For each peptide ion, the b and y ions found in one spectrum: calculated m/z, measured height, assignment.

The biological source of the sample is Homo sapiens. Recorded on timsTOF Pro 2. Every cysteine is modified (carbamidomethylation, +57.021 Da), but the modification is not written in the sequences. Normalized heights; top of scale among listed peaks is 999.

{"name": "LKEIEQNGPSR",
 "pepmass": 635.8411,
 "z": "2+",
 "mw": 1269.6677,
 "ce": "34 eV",
 "peak_mz": [242.186, 371.229, 530.268, 658.327, 787.369, 855.457, 900.453, 1029.496, 1096.563],
 "int": [999, 624, 480, 370, 110, 260, 320, 292, 215],
 "assignment": ["b2", "b3", "y5", "y6", "y7", "b7", "y8", "y9", "b10"]}

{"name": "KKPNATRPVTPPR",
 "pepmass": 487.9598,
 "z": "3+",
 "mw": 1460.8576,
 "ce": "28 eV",
 "peak_mz": [369.224, 497.793, 603.341, 666.393, 667.389],
 "int": [264, 552, 999, 398, 680],
 "assignment": ["y3", "y9++", "y11++", "y6", "y12++"]}

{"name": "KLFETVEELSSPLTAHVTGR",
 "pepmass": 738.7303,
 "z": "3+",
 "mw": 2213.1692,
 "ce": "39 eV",
 "peak_mz": [333.188, 371.204, 389.255, 424.232, 432.257, 476.272, 488.753, 518.297, 519.788, 563.304, 569.315, 588.811, 619.345, 619.846, 640.353, 684.367, 718.413, 741.400, 748.889, 847.456, 848.947, 854.484, 913.468, 941.501, 951.537, 976.499, 987.002, 992.025, 1038.569, 1043.544, 1089.583, 1125.601, 1176.615, 1238.685, 1263.647, 1360.699, 1496.770],
 "int": [804, 548, 557, 725, 981, 999, 911, 619, 893, 469, 769, 663, 256, 742, 752, 601, 380, 760, 601, 928, 690, 725, 637, 699, 778, 469, 637, 610, 283, 654, 858, 548, 416, 628, 336, 230, 469],
 "assignment": ["y3", "y7++", "b3", "b7++", "y4", "y9++", "b8++", "b4", "y10++", "y11++", "y5", "b10++", "b5", "y12++", "y6", "y13++", "b6", "y7", "y14++", "b7", "y16++", "y8", "y17++", "b17++", "y9", "b8", "y18++", "b18++", "y10", "y19++", "b9", "y11", "b10", "y12", "b11", "b12", "y14"]}

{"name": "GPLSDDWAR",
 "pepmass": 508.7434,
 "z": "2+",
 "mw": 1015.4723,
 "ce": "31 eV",
 "peak_mz": [432.235, 547.262, 662.289, 749.321, 862.405, 959.458],
 "int": [306, 533, 999, 799, 360, 706],
 "assignment": ["y3", "y4", "y5", "y6", "y7", "y8"]}

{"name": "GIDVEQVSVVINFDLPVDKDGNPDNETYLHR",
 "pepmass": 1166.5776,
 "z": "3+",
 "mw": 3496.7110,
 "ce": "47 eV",
 "peak_mz": [286.140, 385.208, 425.262, 572.773, 588.325, 642.309, 741.378, 779.866, 828.410, 927.478, 932.458, 935.440, 991.982, 1026.547, 1123.030, 1144.538, 1180.051, 1236.593, 1286.127, 1379.178, 1405.180, 1492.741, 1557.262],
 "int": [381, 545, 421, 532, 585, 315, 624, 545, 138, 263, 322, 210, 460, 322, 999, 519, 421, 421, 335, 434, 368, 467, 342],
 "assignment": ["b3", "b4", "y3", "y9++", "y4", "b6", "b7", "y13++", "b8", "b9", "y7", "y16++", "y17++", "b10", "y19++", "y9", "y20++", "y21++", "y22++", "y24++", "b26++", "y26++", "y27++"]}

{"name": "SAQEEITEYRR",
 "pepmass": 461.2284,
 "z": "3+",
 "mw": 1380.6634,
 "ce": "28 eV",
 "peak_mz": [362.690, 419.233, 483.754, 494.283, 548.275, 604.283, 612.304, 647.823, 724.374, 1095.543],
 "int": [407, 284, 259, 118, 999, 55, 493, 287, 173, 120],
 "assignment": ["y5++", "y6++", "y7++", "y3", "y8++", "b10++", "y9++", "y10++", "y5", "y8"]}

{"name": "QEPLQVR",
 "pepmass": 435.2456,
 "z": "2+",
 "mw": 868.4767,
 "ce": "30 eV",
 "peak_mz": [274.187, 402.246, 468.245, 515.330, 612.383, 741.425],
 "int": [150, 150, 148, 330, 999, 119],
 "assignment": ["y2", "y3", "b4", "y4", "y5", "y6"]}

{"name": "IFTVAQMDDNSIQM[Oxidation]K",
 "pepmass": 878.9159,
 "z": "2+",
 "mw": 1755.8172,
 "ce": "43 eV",
 "peak_mz": [362.207, 422.207, 461.276, 532.313, 622.323, 660.372, 736.366, 791.412, 851.393, 966.420, 1021.466, 1097.460, 1225.519, 1296.556, 1395.624, 1496.672],
 "int": [532, 597, 383, 454, 480, 460, 428, 999, 260, 318, 402, 331, 396, 318, 448, 58],
 "assignment": ["b3", "y3", "b4", "b5", "y5", "b6", "y6", "b7", "y7", "y8", "b9", "y9", "y10", "y11", "y12", "y13"]}

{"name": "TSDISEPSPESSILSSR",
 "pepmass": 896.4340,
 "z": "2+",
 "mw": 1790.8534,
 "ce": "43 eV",
 "peak_mz": [304.114, 349.183, 417.198, 504.230, 575.351, 633.273, 662.383, 975.511, 1062.543, 1159.595, 1288.638, 1375.670, 1443.685],
 "int": [662, 494, 999, 954, 752, 887, 348, 494, 685, 775, 763, 561, 707],
 "assignment": ["b3", "y3", "b4", "b5", "y5", "b6", "y6", "y9", "y10", "y11", "y12", "y13", "b14"]}

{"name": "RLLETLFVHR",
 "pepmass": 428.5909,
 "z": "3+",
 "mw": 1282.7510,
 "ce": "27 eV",
 "peak_mz": [270.192, 279.661, 312.178, 383.277, 411.246, 512.319, 558.315, 613.367, 671.399, 726.451, 772.446, 873.519, 972.588],
 "int": [149, 693, 194, 604, 775, 805, 999, 954, 388, 641, 567, 574, 790],
 "assignment": ["b2", "y4++", "y2", "b3", "y3", "b4", "y4", "b5", "y5", "b6", "y6", "b7", "b8"]}